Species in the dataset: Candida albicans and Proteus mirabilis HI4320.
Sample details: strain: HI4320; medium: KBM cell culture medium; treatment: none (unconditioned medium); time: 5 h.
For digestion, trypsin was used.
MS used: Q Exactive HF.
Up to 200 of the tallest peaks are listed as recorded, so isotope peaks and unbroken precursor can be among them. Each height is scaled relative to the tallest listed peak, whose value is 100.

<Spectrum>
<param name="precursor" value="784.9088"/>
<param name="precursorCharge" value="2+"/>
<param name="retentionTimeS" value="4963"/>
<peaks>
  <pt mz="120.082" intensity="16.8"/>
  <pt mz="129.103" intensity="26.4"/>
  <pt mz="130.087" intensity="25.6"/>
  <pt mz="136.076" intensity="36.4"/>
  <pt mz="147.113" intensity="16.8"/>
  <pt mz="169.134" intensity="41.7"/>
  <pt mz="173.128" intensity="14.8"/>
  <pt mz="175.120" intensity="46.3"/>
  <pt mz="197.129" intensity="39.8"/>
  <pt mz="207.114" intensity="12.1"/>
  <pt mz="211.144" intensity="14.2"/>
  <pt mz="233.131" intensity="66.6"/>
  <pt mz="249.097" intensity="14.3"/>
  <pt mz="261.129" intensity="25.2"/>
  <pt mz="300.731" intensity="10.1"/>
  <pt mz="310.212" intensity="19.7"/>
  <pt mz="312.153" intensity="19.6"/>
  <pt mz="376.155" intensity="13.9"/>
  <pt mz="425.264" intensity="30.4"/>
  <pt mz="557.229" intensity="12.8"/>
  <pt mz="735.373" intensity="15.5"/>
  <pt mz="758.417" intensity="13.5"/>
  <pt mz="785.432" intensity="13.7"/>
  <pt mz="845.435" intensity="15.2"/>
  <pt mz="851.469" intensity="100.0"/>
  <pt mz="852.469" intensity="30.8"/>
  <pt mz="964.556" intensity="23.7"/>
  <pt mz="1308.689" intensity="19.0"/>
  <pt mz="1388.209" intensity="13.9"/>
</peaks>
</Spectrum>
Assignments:
175.120 y1+
197.129 b2-CH4SO+
211.144 internal-LP
233.131 a2+
261.129 b2+
376.155 b3+
425.264 y3+
851.469 y7+
852.469 y7+ isotope
964.556 y8+
1308.689 y11+
Shortlist:
1. M[+15.9949]IDTQLPLTDLHR, 0.99
Formula: C67H113N19O22S
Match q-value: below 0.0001
Source protein: Adenosine deaminase (add, B4EVZ1)
Taxon: Proteus mirabilis
Observed mass: 1567.803 Da
Order not shown by the fragments: M1-I2, T4-Q5, P7-D10, L11-H12